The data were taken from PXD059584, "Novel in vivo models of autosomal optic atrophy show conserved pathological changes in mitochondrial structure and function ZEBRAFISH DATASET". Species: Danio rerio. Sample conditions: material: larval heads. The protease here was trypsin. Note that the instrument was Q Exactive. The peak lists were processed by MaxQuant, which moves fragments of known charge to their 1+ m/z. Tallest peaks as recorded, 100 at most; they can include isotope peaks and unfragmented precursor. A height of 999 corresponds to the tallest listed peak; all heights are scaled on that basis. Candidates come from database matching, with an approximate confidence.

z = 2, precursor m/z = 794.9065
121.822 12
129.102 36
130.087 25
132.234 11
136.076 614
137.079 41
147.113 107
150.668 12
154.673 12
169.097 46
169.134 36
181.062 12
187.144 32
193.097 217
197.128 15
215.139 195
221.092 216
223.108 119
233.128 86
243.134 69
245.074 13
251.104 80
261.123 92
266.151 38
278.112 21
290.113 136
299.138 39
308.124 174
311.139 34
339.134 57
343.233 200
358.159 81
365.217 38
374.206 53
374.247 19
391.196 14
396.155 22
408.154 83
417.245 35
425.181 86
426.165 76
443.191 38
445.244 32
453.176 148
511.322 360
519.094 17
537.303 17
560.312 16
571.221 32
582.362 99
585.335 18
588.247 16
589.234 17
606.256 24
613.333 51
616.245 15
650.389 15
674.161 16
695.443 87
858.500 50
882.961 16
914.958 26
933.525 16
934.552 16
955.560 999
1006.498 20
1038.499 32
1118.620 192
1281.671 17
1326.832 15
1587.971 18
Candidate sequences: {"GYSYYPYLAPAPVK": 0.99}
Formula: C79H109N15O20
Monoisotopic mass: 1587.7973 Da
Precursor error: +0.7 ppm
Matched intensity: 77%
Backbone bonds with an ion: 10 of 13
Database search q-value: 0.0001
Protein's organism: Danio rerio
What each peak is:
m/z 147.113: y1
m/z 343.233: y3
m/z 511.322: y5
m/z 582.362: y6
m/z 695.443: y7
m/z 858.500: y8
m/z 955.560: y9
m/z 1118.620: y10
m/z 221.092: b2
m/z 308.124: b3
m/z 129.102: y1-H2O
m/z 130.087: y1-NH3
m/z 290.113: b3-H2O
m/z 453.176: b4-H2O
m/z 616.245: b5-H2O
m/z 193.097: a2
m/z 169.097: internal AP
m/z 169.134: internal PV-CO
m/z 197.128: internal PV
m/z 223.108: internal YS-CO
m/z 233.128: internal YP-CO
m/z 251.104: internal YS
m/z 261.123: internal YP
m/z 266.151: internal PAP
m/z 365.217: internal PAPV
m/z 374.206: internal PYL
m/z 445.244: internal PYLA
m/z 613.333: internal PYLAPA
m/z 136.076: immonium Y
m/z 137.079: immonium Y isotope